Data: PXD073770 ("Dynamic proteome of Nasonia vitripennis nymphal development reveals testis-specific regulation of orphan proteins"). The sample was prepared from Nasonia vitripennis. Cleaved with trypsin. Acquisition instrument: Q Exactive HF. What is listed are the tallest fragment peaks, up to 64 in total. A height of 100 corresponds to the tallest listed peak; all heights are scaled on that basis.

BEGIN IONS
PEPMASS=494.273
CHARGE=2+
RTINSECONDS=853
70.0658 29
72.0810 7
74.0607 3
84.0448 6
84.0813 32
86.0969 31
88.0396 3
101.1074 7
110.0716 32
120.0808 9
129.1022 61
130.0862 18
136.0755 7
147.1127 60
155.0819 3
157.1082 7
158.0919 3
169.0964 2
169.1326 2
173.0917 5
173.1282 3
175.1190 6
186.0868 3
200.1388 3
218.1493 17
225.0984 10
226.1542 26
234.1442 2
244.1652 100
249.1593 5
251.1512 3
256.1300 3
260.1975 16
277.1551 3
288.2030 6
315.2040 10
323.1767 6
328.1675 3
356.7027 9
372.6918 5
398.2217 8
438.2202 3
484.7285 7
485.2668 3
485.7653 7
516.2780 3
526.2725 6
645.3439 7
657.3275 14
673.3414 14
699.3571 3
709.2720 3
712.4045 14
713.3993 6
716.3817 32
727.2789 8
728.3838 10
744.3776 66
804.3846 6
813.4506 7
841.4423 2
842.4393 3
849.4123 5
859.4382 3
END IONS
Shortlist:
  RPGQSFAPK (prob. 98%)
Bond coverage: 4 of 8
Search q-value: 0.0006
Neutral mass: 986.531 Da
Residues whose order the peaks leave open: R1-S5
Assignments: 70.07 [immonium P], 84.04 [immonium Q-NH3], 84.08 [immonium K-NH3], 101.11 [immonium K], 120.08 [immonium F], 129.10 [y1-H2O], 130.09 [y1-NH3], 147.11 [y1], 155.08 [internal-PG], 158.09 [internal-GQ-CO], 169.10 [internal-AP], 186.09 [internal-GQ], 226.15 [y2-H2O], 244.17 [y2], 315.20 [y3], 328.17 [b6-H2O^2], 372.69 [b7^2], 485.27 [parent-H2O^2], 526.27 [b5], 645.34 [a6], 673.34 [b6], 716.38 [a7], 744.38 [b7]